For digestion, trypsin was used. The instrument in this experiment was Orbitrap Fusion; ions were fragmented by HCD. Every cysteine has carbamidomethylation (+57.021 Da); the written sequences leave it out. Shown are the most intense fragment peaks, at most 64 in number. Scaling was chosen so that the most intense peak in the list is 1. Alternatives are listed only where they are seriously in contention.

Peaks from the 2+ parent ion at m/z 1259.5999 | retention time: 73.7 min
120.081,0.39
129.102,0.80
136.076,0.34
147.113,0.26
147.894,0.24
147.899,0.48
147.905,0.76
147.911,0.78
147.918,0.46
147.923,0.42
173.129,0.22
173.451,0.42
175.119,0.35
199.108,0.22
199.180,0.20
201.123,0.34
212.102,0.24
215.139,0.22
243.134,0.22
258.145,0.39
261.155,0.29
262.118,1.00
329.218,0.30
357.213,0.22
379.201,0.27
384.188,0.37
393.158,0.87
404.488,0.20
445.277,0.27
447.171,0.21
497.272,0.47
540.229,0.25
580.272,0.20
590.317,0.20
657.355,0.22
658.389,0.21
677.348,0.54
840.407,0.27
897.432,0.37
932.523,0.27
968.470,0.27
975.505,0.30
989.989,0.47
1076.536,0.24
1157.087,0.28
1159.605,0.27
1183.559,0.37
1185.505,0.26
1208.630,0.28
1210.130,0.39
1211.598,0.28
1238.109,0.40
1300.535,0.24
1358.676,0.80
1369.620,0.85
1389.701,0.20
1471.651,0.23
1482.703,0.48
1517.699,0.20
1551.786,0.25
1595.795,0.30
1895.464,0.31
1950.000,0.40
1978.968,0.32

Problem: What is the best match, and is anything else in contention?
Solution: FNMFPSAQILGETNAGYSSGEGLK (99%)

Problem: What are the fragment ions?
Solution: {"immonium F": 120.08, "y1-H2O": 129.10, "immonium Y": 136.08, "y1": 147.11, "b2": 262.12, "internal PSAQ": 384.19, "b3": 393.16, "internal PSAQI": 497.27, "b4": 540.23, "y6": 590.32, "y7": 677.35, "y8": 840.41, "y9": 897.43, "y10": 968.47, "y20++": 989.99, "y12": 1183.56, "y14": 1369.62, "y15": 1482.70, "y16": 1595.80, "y20": 1978.97}

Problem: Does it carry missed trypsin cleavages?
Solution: No missed sites.

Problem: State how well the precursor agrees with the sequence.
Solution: Calc. m/z 1259.5996, error +0.3 ppm.

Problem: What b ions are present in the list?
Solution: b2, b3 and b4.